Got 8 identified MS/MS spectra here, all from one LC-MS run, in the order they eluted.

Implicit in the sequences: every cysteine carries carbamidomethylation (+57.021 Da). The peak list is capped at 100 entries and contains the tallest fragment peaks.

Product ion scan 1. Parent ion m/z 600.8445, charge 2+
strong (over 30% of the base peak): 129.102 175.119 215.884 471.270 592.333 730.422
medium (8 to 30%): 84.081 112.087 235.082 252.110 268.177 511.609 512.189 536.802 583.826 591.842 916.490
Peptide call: KRADTAAQALR
ID confidence: 0.90
Source protein: Sensory transduction histidine kinase (FRAAL0651, Q0RSX9); Protein positions: 130-140; Observed mass: 1199.674 Da
Marked peaks: 84.08 -> imm K-NH3 | 112.09 -> imm R-NH3 | 175.12 -> y1 | 268.18 -> b2-NH3 | 471.27 -> b4 | 536.80 -> y10(2+) | 591.84 -> precursor-H2O(2+) | 592.33 -> precursor-NH3(2+) | 730.42 -> y7 | 916.49 -> y9

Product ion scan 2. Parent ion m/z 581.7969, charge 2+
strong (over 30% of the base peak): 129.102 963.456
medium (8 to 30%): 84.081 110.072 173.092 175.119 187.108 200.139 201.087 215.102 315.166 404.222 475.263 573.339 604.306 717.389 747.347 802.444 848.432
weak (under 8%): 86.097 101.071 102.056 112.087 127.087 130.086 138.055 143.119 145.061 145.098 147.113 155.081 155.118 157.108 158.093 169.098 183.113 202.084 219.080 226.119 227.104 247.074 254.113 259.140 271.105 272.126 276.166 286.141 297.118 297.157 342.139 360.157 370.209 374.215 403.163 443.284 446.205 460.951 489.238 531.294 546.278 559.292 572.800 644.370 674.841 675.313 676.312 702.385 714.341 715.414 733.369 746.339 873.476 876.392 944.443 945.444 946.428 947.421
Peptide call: AKDMLEAGATR
ID confidence: 0.99
Source protein: Deoxyribose-phosphate aldolase (deoC, Q0RRG0); Protein positions: 202-212; Observed mass: 1161.579 Da
Marked peaks: 84.08 -> imm K-NH3 | 86.10 -> imm L/I | 102.06 -> imm E | 112.09 -> imm R-NH3 | 145.10 -> AT-CO internal | 155.08 -> AT-H2O internal | 157.11 -> y1-H2O | 158.09 -> y1-NH3 | 173.09 -> AT internal | 175.12 -> y1 | 183.11 -> b2-NH3 | 200.14 -> b2 | 201.09 -> EA internal | 219.08 -> DM-CO internal | 247.07 -> DM internal | 259.14 -> y2-NH3 | 276.17 -> y2 | 297.16 -> b3-H2O | 315.17 -> b3 | 360.16 -> DML internal | 404.22 -> y4 | 446.21 -> b4 | 475.26 -> y5 | 531.29 -> a5 | 546.28 -> y10(2+) | 559.29 -> b5 | 604.31 -> y6 | 717.39 -> y7 | 848.43 -> y8 | 945.44 -> y9-H2O | 946.43 -> y9-NH3 | 963.46 -> y9
Likely interfering peptide: SGGSASAAPLTSR, 2+, precursor 581.30. Ions: 145.06 -> b2 | 573.34 -> y5 | 644.37 -> y6 | 715.41 -> y7 | 802.44 -> y8 | 873.48 -> y9

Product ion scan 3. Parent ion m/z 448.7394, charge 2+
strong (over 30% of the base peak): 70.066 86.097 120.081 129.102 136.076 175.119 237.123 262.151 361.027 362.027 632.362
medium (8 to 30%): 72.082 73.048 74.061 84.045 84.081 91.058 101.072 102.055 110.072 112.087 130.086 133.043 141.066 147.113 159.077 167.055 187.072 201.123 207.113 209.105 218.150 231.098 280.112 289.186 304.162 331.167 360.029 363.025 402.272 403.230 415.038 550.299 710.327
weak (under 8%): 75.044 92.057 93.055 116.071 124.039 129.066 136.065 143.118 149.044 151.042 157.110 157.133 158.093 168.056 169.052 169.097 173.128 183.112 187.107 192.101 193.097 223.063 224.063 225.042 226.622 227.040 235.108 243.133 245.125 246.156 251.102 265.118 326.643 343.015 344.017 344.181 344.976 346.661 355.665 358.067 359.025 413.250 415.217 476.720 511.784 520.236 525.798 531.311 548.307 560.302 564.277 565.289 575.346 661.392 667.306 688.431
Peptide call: TYTELAAK
ID confidence: 0.99
Source protein: Reductase flavoprotein subunit (FRAAL3038, Q0RLC3); Protein positions: 227-234; Observed mass: 895.464 Da
Marked peaks: 74.06 -> a1 | 84.05 -> imm E-H2O | 84.08 -> imm K-NH3 | 86.10 -> imm L/I | 102.06 -> imm E | 129.10 -> y1-H2O | 130.09 -> y1-NH3 | 136.08 -> imm Y | 147.11 -> y1 | 201.12 -> y2-NH3 | 218.15 -> y2 | 237.12 -> a2 | 265.12 -> b2 | 289.19 -> y3 | 344.18 -> TEL internal | 402.27 -> y4 | 415.22 -> TELA internal | 531.31 -> y5 | 632.36 -> y6

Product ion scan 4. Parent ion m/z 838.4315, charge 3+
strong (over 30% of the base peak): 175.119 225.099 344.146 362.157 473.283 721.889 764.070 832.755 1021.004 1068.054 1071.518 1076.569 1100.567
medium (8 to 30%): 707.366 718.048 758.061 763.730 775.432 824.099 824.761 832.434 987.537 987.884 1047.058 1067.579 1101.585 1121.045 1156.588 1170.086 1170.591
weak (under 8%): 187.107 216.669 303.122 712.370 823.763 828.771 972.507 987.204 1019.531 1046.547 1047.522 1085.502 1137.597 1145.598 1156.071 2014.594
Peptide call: SHHPPFRPDSVRPGGTVTDQAVR
ID confidence: 0.90
Source protein: Acetate--CoA ligase (acs, Q0RDF8); Protein positions: 2-24; Observed mass: 2512.273 Da
Marked peaks: 175.12 -> y1 | 187.11 -> SV internal | 225.10 -> b2 | 344.15 -> b3-H2O | 362.16 -> b3 | 473.28 -> y4 | 707.37 -> b12(2+) | 718.05 -> y20(3+) | 721.89 -> y14(2+) | 763.73 -> y21(3+) | 764.07 -> y21(3+) iso1 | 832.43 -> precursor-H2O(3+) | 832.76 -> precursor-NH3(3+) | 1019.53 -> y19-NH3(2+) | 1021.00 -> b19(2+) | 1068.05 -> y20-NH3(2+) | 1071.52 -> b9 | 1076.57 -> y20(2+) | 1100.57 -> y11 | 1170.09 -> b22(2+) | 1170.59 -> b22(2+) iso1

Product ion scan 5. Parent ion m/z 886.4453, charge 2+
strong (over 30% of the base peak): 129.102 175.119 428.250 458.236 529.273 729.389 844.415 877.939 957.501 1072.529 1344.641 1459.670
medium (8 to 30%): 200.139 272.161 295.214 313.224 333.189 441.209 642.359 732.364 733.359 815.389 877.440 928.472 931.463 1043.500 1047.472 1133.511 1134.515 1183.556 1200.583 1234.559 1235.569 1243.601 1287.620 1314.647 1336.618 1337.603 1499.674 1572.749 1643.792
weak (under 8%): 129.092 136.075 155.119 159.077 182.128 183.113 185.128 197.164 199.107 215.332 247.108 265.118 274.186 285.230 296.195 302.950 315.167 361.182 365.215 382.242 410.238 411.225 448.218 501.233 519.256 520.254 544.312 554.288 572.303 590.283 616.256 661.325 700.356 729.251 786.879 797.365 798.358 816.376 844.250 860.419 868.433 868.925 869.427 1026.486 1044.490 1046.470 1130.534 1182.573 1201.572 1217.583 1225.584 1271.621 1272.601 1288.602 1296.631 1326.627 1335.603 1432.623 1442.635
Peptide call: KALDGSQDIDSLAPGER
ID confidence: 0.99
Source protein: Halogenase (FRAAL4634, Q0RGW0); Protein positions: 443-459; Observed mass: 1770.876 Da
Marked peaks: 175.12 -> y1 | 182.13 -> b2-H2O | 183.11 -> b2-NH3 | 185.13 -> AL internal | 200.14 -> b2 | 285.23 -> a3 | 295.21 -> b3-H2O | 296.20 -> b3-NH3 | 313.22 -> b3 | 361.18 -> y3 | 410.24 -> b4-H2O | 411.23 -> b4-NH3 | 428.25 -> b4 | 441.21 -> y4-NH3 | 458.24 -> y4 | 529.27 -> y5 | 544.31 -> a6 | 554.29 -> b6-H2O | 572.30 -> b6 | 642.36 -> y6 | 700.36 -> b7 | 729.39 -> y7 | 786.88 -> y15(2+) | 798.36 -> b8-NH3 | 815.39 -> b8 | 844.42 -> y8 | 877.44 -> precursor-H2O(2+) | 877.94 -> precursor-NH3(2+) | 928.47 -> b9 | 957.50 -> y9 | 1043.50 -> b10 | 1072.53 -> y10 | 1130.53 -> b11 | 1182.57 -> y11-H2O | 1183.56 -> y11-NH3 | 1200.58 -> y11 | 1287.62 -> y12 | 1296.63 -> b13-H2O | 1314.65 -> b13 | 1326.63 -> y13-H2O | 1344.64 -> y13 | 1442.64 -> y14-NH3 | 1459.67 -> y14 | 1572.75 -> y15 | 1643.79 -> y16
Likely interfering peptide: SAIYTTSDAQAAAADASR, 2+, precursor 885.42. Ions: 159.08 -> b2 | 272.16 -> b3 | 333.19 -> y3 | 448.22 -> y4 | 519.26 -> y5 | 661.33 -> y7 | 732.36 -> y8 | 860.42 -> y9 | 931.46 -> y10 | 1133.51 -> y12 | 1234.56 -> y13

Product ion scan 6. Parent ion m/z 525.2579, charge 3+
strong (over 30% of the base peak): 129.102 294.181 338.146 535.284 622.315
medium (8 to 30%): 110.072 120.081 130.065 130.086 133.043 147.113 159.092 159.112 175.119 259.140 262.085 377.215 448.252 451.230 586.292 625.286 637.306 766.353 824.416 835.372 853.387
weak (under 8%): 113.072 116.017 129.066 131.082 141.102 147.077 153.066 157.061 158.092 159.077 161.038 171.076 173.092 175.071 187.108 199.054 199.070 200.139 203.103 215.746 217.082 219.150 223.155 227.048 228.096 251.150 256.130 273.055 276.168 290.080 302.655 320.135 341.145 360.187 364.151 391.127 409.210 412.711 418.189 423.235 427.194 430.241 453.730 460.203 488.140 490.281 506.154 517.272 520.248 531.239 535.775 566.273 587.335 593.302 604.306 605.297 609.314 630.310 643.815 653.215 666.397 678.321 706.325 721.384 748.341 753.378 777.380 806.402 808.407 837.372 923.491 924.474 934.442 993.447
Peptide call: AEHIWESVSSATTR
ID confidence: 0.99
Source protein: Pup--protein ligase (pafA, Q0RLT2); Protein positions: 172-185; Observed mass: 1572.752 Da
Marked peaks: 110.07 -> imm H | 131.08 -> SA-CO internal | 147.08 -> SS-CO internal | 157.06 -> SS-H2O internal | 158.09 -> y1-NH3 | 159.08 -> SA internal | 159.09 -> imm W | 159.11 -> SV-CO internal | 173.09 -> a2 | 175.07 -> SS internal | 175.12 -> y1 | 187.11 -> SV internal | 199.07 -> ES-H2O internal | 203.10 -> TT internal | 217.08 -> ES internal | 223.16 -> HI-CO internal | 251.15 -> HI internal | 259.14 -> y2-NH3 | 276.17 -> y2 | 302.66 -> y6-H2O(2+) | 320.14 -> b3-H2O | 338.15 -> b3 | 360.19 -> y3-NH3 | 377.22 -> y3 | 418.19 -> b7-H2O(2+) | 423.24 -> a4 | 427.19 -> b7(2+) | 430.24 -> y4-H2O | 448.25 -> y4 | 451.23 -> b4 | 517.27 -> y5-H2O | 520.25 -> b9(2+) | 535.28 -> y5 | 566.27 -> EHIW internal | 604.31 -> y6-H2O | 609.31 -> a5 | 622.32 -> y6 | 637.31 -> b5 | 721.38 -> y7 | 748.34 -> b6-H2O | 766.35 -> b6 | 835.37 -> b7-H2O | 853.39 -> b7 | 934.44 -> b8-H2O

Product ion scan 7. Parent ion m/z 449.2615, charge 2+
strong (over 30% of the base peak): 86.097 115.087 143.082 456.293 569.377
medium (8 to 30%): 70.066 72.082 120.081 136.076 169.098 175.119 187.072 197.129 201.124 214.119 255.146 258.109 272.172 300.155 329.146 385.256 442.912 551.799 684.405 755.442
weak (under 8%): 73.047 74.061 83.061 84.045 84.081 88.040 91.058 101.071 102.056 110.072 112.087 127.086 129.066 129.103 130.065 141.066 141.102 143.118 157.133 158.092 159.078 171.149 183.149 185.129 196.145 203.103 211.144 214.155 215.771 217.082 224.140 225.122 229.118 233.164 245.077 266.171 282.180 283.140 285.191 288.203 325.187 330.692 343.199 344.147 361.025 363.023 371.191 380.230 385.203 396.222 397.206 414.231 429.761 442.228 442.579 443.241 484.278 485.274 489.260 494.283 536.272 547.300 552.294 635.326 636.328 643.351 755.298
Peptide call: AAADLALPR
ID confidence: 0.99
Source protein: Coproporphyrinogen III oxidase (hemG, Q0RNY4); Protein positions: 123-131; Observed mass: 896.508 Da
Marked peaks: 70.07 -> imm P | 86.10 -> imm L/I | 88.04 -> imm D | 112.09 -> imm R-NH3 | 115.09 -> a2 | 143.08 -> b2 | 157.13 -> LA-CO internal | 158.09 -> y1-NH3 | 159.08 -> AD-CO internal | 175.12 -> y1 | 183.15 -> LP-CO internal | 185.13 -> LA internal | 187.07 -> AD internal | 201.12 -> DL-CO internal | 211.14 -> LP internal | 214.12 -> b3 | 229.12 -> DL internal | 255.15 -> y2-NH3 | 258.11 -> AAD internal | 272.17 -> y2 | 282.18 -> ALP internal | 285.19 -> y5(2+) | 300.16 -> ADL internal | 329.15 -> b4 | 371.19 -> AADL internal | 385.26 -> y3 | 442.23 -> b5 | 456.29 -> y4 | 569.38 -> y5 | 684.41 -> y6 | 755.44 -> y7

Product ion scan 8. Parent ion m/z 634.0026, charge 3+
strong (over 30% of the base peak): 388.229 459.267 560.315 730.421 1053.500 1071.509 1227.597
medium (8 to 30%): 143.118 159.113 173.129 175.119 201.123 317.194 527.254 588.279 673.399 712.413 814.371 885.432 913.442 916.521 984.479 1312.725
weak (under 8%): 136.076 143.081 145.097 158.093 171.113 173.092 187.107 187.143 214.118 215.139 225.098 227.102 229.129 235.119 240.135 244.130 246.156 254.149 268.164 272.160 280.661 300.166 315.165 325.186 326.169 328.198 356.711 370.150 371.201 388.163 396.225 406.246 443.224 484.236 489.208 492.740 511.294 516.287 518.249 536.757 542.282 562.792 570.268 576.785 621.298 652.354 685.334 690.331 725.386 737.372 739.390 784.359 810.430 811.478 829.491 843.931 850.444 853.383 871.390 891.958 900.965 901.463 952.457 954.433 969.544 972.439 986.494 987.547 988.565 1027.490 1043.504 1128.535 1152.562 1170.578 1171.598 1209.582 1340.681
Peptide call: VTYSHPEVASVGLTAAAAR
ID confidence: 0.99
Source protein: Dihydrolipoyl dehydrogenase (lpdA, Q0RFF4); Protein positions: 344-362; Observed mass: 1898.986 Da
Marked peaks: 136.08 -> imm Y | 143.08 -> AA internal | 143.12 -> VA-CO internal | 145.10 -> TA-CO internal | 158.09 -> y1-NH3 | 159.11 -> SV-CO internal | 171.11 -> VA internal | 173.09 -> TA internal | 173.13 -> a2 | 175.12 -> y1 | 187.11 -> SV internal | 187.14 -> LT-CO internal | 201.12 -> b2 | 214.12 -> AAA internal | 215.14 -> LT internal | 225.10 -> SH internal | 227.10 -> PE internal | 229.13 -> y2-NH3 | 235.12 -> HP internal | 244.13 -> SVG internal | 246.16 -> y2 | 254.15 -> GLT-H2O internal | 272.16 -> GLT internal | 280.66 -> y6(2+) | 300.17 -> y3-NH3 | 315.17 -> ASVG internal | 317.19 -> y3 | 326.17 -> PEV internal | 328.20 -> y7-H2O(2+) | 356.71 -> y8-H2O(2+) | 370.15 -> YSH-H2O internal | 371.20 -> y4-NH3 | 388.16 -> YSH internal | 388.23 -> y4 | 406.25 -> y9-H2O(2+) | 459.27 -> y5 | 484.24 -> PEVAS internal | 489.21 -> TYSH internal | 492.74 -> b9(2+) | 527.25 -> b10-H2O(2+) | 560.32 -> y6 | 570.27 -> b5-H2O | 576.79 -> b11-H2O(2+) | 588.28 -> b5 | 673.40 -> y7 | 685.33 -> b6 | 712.41 -> y8-H2O | 725.39 -> y15(2+) | 730.42 -> y8 | 811.48 -> y9-H2O | 814.37 -> b7 | 829.49 -> y9 | 850.44 -> y17(2+) | 891.96 -> y18-H2O(2+) | 900.97 -> y18(2+) | 901.46 -> y18(2+) iso1 | 913.44 -> b8 | 916.52 -> y10 | 969.54 -> y11-H2O | 984.48 -> b9 | 987.55 -> y11 | 1053.50 -> b10-H2O | 1071.51 -> b10 | 1152.56 -> b11-H2O | 1170.58 -> b11 | 1209.58 -> b12-H2O | 1227.60 -> b12 | 1312.73 -> y14 | 1340.68 -> b13

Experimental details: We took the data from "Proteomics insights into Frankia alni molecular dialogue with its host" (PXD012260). Sample from Frankia alni ACN14a. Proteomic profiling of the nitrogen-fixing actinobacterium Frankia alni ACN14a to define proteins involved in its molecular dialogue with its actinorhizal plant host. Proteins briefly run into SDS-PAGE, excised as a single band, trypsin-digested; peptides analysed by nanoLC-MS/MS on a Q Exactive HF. Sample details: strain: ACN14a. Protease: trypsin.